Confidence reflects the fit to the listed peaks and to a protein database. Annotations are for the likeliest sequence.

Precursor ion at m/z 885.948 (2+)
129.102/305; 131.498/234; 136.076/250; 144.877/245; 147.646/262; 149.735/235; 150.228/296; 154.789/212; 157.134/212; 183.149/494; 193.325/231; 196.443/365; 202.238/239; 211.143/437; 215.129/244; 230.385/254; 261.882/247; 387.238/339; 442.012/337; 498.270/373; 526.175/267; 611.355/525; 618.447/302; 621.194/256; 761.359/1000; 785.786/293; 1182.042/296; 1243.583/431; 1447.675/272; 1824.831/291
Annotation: 761.359 (y6), 611.355 (b6-18), 183.149 (a2), 211.143 (b2), 1243.583 (y10), 129.102 (y1-18), 1447.675 (y12)
Best hit: LPLGFTFSFPC(cam)QQTK
Estimated probability: 90%
Also possible: nothing close
PTMs: carbamidomethylation on C11; Formula: C83H123N19O22S; Theoretical neutral mass: 1769.8811 Da; Intensity explained: 36%; Backbone bonds with an ion: 4 of 14; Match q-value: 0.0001

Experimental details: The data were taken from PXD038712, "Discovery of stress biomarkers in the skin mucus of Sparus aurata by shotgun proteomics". Organism: Sparus aurata. Recorded for this sample: material: skin mucus; treatment: hypoxia. Digest: trypsin. The instrument was Q Exactive.